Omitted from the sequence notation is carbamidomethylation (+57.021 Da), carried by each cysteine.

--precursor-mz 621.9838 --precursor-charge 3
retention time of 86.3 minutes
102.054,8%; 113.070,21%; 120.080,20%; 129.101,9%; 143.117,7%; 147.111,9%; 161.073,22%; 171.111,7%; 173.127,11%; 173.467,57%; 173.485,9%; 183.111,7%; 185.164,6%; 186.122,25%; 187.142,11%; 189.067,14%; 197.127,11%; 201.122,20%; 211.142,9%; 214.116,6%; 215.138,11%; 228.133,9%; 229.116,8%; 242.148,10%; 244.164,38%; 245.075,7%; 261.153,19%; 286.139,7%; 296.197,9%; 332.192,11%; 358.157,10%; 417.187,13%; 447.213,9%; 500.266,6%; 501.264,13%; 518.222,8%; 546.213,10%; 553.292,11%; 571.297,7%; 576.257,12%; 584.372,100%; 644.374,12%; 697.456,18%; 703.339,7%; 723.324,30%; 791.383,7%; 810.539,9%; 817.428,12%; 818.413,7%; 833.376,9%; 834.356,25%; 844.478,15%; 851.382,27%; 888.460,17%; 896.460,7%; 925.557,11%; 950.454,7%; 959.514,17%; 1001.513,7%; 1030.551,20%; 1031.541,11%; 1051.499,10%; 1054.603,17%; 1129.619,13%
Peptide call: LTVADALETVQFEDGQK
How sure: 99%
Mods: none
Chemical formula: C81H130N20O30
Theoretical neutral mass: 1862.9262 Da
Bonds covered: 11 of 16
Protein: cAMP-dependent protein kinase type I-alpha regulatory subunit (H4Q32_009979, A0ABQ8MTL1)
Taxon: Labeo rohita
Neutral mass: 1862.930 Da
Ion assignments: 723.324: y6, 851.382: y7, 834.356: y7-NH3, 120.080: Imm-F, 417.187: y7-H2O^2, 576.257: y5, 187.142: a2, 215.138: b2, 332.192: y3, 553.292: b6-H2O, 197.127: b2-H2O, 1051.499: y9, 129.101: y1-H2O, 147.111: y1, 447.213: y4, 833.376: y7-H2O, 296.197: b3-H2O, 102.054: Imm-E, 896.460: b9-H2O, 950.454: y8, 286.139: internal-VAD, 571.297: b6, 500.266: b5

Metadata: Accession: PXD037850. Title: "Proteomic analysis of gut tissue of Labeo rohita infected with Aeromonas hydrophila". Organism of origin: Labeo rohita. For digestion, trypsin was used. Fragmentation: HCD; instrument: Orbitrap Fusion.